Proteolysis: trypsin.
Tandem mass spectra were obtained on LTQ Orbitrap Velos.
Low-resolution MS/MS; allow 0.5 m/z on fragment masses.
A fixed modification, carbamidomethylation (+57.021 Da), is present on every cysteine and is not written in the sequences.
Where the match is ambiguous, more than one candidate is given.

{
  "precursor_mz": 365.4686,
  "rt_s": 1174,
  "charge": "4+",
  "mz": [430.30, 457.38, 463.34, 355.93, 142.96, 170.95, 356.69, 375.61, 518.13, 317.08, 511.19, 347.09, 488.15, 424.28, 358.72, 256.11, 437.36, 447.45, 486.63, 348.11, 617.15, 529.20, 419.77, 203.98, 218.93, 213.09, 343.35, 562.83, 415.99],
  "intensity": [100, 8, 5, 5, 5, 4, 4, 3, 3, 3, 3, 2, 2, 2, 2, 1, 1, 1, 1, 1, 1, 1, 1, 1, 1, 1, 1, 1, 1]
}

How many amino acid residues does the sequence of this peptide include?
Its length is 14 residues.

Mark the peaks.
317.08 is y3, 463.34 is y13^3+, 170.95 is b2, 142.96 is a2, 430.30 is y4 or y12^3+

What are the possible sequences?
- AVTSKGDKELLIGK, probability 0.99

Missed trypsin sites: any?
2, after K5 and K8.

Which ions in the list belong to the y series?
y3 and y13.